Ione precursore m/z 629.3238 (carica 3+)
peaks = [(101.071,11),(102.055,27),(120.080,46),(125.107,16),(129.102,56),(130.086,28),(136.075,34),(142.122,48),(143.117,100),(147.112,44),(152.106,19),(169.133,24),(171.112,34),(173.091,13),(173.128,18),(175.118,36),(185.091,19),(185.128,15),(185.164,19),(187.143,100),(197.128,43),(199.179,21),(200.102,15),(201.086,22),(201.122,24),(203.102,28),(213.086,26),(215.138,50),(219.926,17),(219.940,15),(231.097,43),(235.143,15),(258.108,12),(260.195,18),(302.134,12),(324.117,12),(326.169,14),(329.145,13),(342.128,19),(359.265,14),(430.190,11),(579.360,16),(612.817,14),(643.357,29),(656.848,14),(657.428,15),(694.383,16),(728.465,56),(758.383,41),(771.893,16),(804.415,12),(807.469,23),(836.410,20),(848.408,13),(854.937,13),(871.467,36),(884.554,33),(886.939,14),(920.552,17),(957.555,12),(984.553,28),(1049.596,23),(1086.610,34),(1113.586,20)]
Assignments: none made
Candidates: unassigned

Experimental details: Recorded for this sample: organism: Homo sapiens; material: ancient dental calculus; protein fraction: insoluble (GuHCl). Cleavage enzyme: trypsin.